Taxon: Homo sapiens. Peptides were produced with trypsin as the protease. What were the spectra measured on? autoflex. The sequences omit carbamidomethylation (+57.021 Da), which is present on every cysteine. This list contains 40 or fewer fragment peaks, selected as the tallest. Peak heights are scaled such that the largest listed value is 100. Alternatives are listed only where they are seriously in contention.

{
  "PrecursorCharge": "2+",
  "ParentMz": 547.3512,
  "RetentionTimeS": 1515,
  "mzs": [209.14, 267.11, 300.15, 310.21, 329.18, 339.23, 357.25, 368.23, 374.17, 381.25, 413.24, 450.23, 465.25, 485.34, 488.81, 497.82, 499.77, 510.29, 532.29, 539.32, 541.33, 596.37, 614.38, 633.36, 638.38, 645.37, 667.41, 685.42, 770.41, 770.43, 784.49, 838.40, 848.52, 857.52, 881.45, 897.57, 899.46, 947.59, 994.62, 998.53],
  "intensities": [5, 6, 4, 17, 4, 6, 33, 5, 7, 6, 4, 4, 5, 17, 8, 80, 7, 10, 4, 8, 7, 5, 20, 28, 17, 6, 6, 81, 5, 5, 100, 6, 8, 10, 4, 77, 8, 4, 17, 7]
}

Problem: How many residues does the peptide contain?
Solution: It contains 10 residues.

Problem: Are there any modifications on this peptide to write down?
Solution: No, there is none to report.

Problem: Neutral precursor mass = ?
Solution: In daltons, 1092.688, from (m/z − 1.00728) × 2.

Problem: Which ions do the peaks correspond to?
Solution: y7 784.49, y6 685.42, y9(2+) 497.82, y8 897.57, y3 357.25, y5 614.38, y4 485.34, b3 310.21, int PLVAEK 638.38, y9 994.62, int PLVAE 510.29, y9-H2O(2+) 488.81, int PLVA 381.25, y6-H2O 667.41, y3-H2O 339.23, y5-H2O 596.37, int LVAE 413.24, b9 947.59, int VAE 300.15

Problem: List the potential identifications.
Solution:
* VPLVAEKPLK - firm, 99%